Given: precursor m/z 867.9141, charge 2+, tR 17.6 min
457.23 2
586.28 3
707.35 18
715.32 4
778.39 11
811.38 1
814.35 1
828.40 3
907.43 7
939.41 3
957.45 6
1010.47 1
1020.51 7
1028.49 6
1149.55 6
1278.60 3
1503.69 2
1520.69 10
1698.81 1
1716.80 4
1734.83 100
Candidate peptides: {"TLNQEELEAPSTSTSK": "good"}
Mods: none; Molecular formula: C71H119N19O31; Calculated mass: 1733.8319 Da; Error: -10.5 ppm; Intensity explained: 94%; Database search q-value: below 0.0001; Source protein: K Homology domain-containing protein (PDIGIT_LOCUS12129, A0A9W4XY36); Species: Periconia digitata; Observed mass: 1733.814 Da
Labelled peaks: 457.23: b4, 586.28: b5, 707.35: y7, 715.32: b6, 778.39: y8, 811.38: b7-NH3, 828.40: b7, 907.43: y9, 957.45: b8, 1010.47: b9-H2O, 1020.51: y10, 1028.49: b9, 1149.55: y11, 1278.60: y12, 1520.69: y14, 1734.83: precursor

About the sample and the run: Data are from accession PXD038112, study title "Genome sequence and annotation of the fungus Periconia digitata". The sample is from Periconia digitata. Digestion was done with trypsin. Recorded on timsTOF Pro.